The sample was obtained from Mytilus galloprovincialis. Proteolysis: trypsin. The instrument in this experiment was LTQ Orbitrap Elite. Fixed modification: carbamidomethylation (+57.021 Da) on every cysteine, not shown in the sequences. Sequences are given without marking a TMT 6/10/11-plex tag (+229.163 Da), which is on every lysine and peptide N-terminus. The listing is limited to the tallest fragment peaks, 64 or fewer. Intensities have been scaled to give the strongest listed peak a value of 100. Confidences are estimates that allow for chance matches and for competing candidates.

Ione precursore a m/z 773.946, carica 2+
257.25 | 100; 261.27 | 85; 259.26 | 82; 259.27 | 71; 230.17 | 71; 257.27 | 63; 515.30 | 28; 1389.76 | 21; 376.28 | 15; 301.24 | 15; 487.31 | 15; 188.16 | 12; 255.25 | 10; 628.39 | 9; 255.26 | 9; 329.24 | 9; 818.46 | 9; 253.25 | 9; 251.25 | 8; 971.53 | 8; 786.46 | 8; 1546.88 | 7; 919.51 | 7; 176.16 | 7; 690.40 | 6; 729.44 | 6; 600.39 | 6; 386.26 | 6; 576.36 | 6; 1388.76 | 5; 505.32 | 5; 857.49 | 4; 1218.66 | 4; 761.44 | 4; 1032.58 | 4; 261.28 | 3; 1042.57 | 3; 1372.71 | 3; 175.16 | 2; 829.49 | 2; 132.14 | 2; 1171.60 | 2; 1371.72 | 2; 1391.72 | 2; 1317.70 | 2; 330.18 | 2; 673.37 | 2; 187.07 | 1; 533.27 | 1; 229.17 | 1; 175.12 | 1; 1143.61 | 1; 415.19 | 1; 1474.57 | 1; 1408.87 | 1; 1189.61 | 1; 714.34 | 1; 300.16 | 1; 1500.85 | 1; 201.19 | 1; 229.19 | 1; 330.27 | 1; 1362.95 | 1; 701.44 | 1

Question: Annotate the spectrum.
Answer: 230.17 is cleaved tag; 300.16 is int. GEI; 301.24 is a1+; 329.24 is b1+; 376.28 is y1+; 386.26 is b2+; 487.31 is a3+; 505.32 is y2+; 515.30 is b3+; 576.36 is y3+; 600.39 is a4+; 628.39 is b4+; 673.37 is y4-NH3+; 690.40 is y4+; 701.44 is a5+; 729.44 is b5+; 761.44 is y5+; 786.46 is b6+; 818.46 is y6+; 857.49 is b7+; 919.51 is y7+; 971.53 is b8+; 1032.58 is y8+; 1042.57 is b9+; 1218.66 is y10+; 1546.88 is parent+

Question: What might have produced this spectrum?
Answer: VGEITGANAEK
P(correct): 0.99

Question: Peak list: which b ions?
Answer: b1, b2, b3, b4, b5, b6, b7, b8 and b9.

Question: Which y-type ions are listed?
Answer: y1, y2, y3, y4, y5, y6, y7, y8 and y10.

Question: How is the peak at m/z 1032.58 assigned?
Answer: mz=1032.58; ion=y8+; description=the last 8 residues (ITGANAEK), charge 1+

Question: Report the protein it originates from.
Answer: Thioredoxin (MGAL_10B075704, A0A8B6HLR6), residues 89 to 99.